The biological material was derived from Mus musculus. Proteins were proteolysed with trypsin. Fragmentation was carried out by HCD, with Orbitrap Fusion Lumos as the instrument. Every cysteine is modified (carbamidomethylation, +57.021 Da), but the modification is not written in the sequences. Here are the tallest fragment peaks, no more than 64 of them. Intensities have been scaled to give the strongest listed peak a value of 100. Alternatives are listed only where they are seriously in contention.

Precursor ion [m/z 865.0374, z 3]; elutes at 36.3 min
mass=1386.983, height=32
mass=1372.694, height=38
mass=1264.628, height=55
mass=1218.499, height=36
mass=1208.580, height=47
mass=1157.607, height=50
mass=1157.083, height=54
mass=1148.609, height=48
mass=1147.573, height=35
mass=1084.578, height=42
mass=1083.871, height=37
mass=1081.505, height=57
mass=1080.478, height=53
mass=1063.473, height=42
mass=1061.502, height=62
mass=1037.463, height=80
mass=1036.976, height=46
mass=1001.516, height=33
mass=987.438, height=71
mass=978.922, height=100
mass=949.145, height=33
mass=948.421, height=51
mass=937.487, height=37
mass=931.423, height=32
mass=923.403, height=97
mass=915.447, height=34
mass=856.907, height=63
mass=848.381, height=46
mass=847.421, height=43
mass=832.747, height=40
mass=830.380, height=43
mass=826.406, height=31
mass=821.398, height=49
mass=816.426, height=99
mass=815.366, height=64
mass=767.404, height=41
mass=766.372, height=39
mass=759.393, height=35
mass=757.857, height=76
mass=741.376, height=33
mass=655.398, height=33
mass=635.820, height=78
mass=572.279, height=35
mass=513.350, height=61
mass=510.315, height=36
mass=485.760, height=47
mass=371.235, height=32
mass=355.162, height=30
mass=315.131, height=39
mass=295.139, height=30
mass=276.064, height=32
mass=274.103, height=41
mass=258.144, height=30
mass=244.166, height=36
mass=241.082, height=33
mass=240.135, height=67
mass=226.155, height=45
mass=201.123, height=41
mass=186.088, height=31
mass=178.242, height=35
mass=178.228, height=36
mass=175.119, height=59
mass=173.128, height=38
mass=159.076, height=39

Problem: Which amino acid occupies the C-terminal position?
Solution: Residue: arginine (R).

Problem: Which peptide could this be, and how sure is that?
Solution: SADCSVQTDDEDNADWEQPVRR
Confidence: 99%

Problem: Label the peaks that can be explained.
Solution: y1 175.119; y5 655.398; y7^2 485.760; y10^2 635.820; y12^2 757.857; y13^2 815.366; y15^2 923.403; y16^2 987.438; y17^2 1036.976; y18^2 1080.478; b2 159.076; b3 274.103; y4-NH3 510.315; y6-NH3 767.404; y16-NH3^2 978.922; int(EQP) 355.162